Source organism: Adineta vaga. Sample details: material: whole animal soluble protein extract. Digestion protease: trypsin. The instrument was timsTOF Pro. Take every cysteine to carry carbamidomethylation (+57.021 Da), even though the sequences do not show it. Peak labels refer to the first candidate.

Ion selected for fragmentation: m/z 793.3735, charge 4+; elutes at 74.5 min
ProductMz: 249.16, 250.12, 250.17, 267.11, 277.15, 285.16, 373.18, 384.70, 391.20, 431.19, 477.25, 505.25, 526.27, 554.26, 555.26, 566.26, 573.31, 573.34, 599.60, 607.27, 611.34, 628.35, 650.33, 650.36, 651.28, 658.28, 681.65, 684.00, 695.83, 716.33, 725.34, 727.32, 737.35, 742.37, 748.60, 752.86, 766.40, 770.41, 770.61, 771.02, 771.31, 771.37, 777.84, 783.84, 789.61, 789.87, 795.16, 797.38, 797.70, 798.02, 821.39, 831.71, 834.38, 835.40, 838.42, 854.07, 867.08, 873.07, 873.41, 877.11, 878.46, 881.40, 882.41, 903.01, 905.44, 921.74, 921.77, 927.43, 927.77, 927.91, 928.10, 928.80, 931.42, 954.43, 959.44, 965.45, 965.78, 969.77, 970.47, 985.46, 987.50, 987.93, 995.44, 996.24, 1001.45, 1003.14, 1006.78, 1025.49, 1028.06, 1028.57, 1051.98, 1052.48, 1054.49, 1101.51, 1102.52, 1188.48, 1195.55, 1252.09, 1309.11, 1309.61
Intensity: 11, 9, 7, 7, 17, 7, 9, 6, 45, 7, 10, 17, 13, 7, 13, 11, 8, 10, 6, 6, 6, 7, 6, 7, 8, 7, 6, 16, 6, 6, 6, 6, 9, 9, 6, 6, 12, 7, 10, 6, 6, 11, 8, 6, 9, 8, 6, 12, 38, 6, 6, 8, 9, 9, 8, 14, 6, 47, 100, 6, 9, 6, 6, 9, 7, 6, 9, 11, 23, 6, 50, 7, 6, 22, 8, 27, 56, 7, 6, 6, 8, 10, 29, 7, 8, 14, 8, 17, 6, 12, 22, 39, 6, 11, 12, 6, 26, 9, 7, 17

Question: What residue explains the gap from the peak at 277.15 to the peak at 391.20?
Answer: Observed 114.05, residue mass 114.04, matched to asparagine (N).

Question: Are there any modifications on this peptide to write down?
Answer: None.

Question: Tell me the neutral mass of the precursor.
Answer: 3169.465 Da, which is the difference m/z − 1.00728 multiplied by 4.

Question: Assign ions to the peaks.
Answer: 766.40 y6 | 881.40 y7 | 658.28 y11 2+ | 995.44 y17 2+ | 1051.98 y18 2+ | 1101.51 y19 2+ | 1195.55 y21 2+ | 797.38 y21 3+ | 1252.09 y22 2+ | 854.07 y23 3+ | 1309.11 y24 2+ | 873.07 y24 3+ | 927.43 y25 3+ | 965.45 y26 3+ | 1003.14 y27 3+ | 277.15 b2 | 391.20 b3 | 554.26 b4 | 838.42 b8 | 752.86 b14 2+ | 821.39 b23 3+ | 1309.61 b24 2+ | 873.41 b24 3+ | 651.28 b6-NH3 | 249.16 a2 | 285.16 internal-GGIG | 882.41 y7 M+1 | 927.77 y25 3+ M+1 | 928.10 y25 3+ M+2 | 965.78 y26 3+ M+1 | 1052.48 y18 2+ M+1

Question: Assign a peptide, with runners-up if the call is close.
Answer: YLNYGGIGMVIGHEITHGFDDDGRQYDK (confidence 99%)

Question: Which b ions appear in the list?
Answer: b2, b3, b4, b8, b14, b23 and b24.

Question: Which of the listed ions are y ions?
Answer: y6, y7, y11, y17, y18, y19, y21, y22, y23, y24, y25, y26 and y27.

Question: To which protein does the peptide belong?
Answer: Uncharacterized protein (XAT740_LOCUS29354, A0A815EER3, Adineta ricciae), residues 581 to 608; it is shared, with other genes numbering 3.

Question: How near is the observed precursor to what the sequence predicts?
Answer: With a calculated m/z of 793.3714, the error comes to +2.7 ppm.